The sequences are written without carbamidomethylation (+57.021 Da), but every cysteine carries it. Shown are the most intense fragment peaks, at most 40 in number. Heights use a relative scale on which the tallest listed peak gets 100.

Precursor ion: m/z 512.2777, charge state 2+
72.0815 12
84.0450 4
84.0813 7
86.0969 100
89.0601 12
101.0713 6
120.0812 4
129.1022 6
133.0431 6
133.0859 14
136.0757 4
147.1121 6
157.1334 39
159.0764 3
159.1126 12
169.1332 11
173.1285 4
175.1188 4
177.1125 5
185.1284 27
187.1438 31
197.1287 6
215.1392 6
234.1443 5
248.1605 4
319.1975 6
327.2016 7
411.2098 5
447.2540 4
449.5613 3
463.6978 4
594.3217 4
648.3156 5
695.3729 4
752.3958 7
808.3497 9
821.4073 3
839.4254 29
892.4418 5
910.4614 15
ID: IASGTFQATK [high]
Modifications: none
Monoisotopic mass: 1022.5397 Da
Error: +1.2 ppm
Bonds covered: 9 of 9
Protein match: PH and SEC7 domain-containing protein 3 (Psd3, Q2PFD7)
Residues: 141-150
Protein's organism: Mus musculus
Stretches of unproven order: none
Peak identities: imm L/I = 86.0969, a2 = 157.1334, y8 = 839.4254, b2 = 185.1284, y9 = 910.4614, y7 = 752.3958, imm K-NH3 = 84.0813, y1 = 147.1121, y3 = 319.1975, y1-H2O = 129.1022, imm Q = 101.0713, y8-H2O(2+) = 411.2098, y5 = 594.3217, imm F = 120.0812, y6 = 695.3729, y4 = 447.2540, y2 = 248.1605, imm Q-NH3 = 84.0450, y8-H2O = 821.4073, internal AS = 159.0764

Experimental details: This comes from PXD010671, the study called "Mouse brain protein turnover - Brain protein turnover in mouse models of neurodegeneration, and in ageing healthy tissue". Species: Mus musculus. The sample: medium: heavy lysine (13C6-lysine) diet. Proteins were subjected to digestion with trypsin. Note that the data were acquired on Q Exactive with HCD fragmentation.